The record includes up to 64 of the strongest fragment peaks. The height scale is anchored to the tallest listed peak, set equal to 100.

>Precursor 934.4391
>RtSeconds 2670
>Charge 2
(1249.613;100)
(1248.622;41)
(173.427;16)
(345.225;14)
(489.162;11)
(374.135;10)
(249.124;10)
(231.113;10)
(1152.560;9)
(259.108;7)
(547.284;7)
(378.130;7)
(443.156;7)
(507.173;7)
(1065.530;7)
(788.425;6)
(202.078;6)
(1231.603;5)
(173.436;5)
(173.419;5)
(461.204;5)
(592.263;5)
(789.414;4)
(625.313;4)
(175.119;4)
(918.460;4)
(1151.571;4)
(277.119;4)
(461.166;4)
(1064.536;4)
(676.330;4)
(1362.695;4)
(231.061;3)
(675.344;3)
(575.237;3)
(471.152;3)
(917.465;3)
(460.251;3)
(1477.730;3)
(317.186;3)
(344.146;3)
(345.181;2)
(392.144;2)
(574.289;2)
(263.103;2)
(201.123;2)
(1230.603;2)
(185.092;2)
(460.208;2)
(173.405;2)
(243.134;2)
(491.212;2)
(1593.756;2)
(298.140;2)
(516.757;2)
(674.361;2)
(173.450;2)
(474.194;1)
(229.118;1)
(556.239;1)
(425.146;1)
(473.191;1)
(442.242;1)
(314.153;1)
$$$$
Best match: EFDDLPSFELQSDAVR [very high]
Chemical formula: C82H122N20O30; Theoretical neutral mass: 1866.8636 Da; Matched intensity: 41%; Bond coverage: 13 of 15; Observed mass: 1866.864 Da
Peaks accounted for:
- 175.119: y1+
- 345.225: y3+
- 460.251: y4+
- 547.284: y5+
- 675.344: y6+
- 788.425: y7+
- 917.465: y8+
- 1064.536: y9+
- 1151.571: y10+
- 1248.622: y11+
- 277.119: b2+
- 392.144: b3+
- 507.173: b4+
- 442.242: y4-H2O+
- 1230.603: y11-H2O+
- 1231.603: y11-NH3+
- 259.108: b2-H2O+
- 374.135: b3-H2O+
- 489.162: b4-H2O+
- 249.124: a2+
- 344.146: int(DDL)
- 378.130: int(FDD)
- 461.204: int(PSFE)
- 491.212: int(FDDL)
- 574.289: int(PSFEL)

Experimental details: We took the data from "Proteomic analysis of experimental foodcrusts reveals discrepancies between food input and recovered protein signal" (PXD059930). Salmon, beef fat and beetroot were mixed in 20% steps (21 mixtures), cooked repeatedly in ceramic vessels and the charred foodcrust was sampled after the 1st, 5th and 9th cooking and after 52 days of burial. Proteomics tested how well the recovered proteins reflect the food input. This deposit holds a few food reference runs and a foodcrust run. Proteins were digested with trypsin. The fragmentation method was HCD, and the measurements were made on Orbitrap Fusion.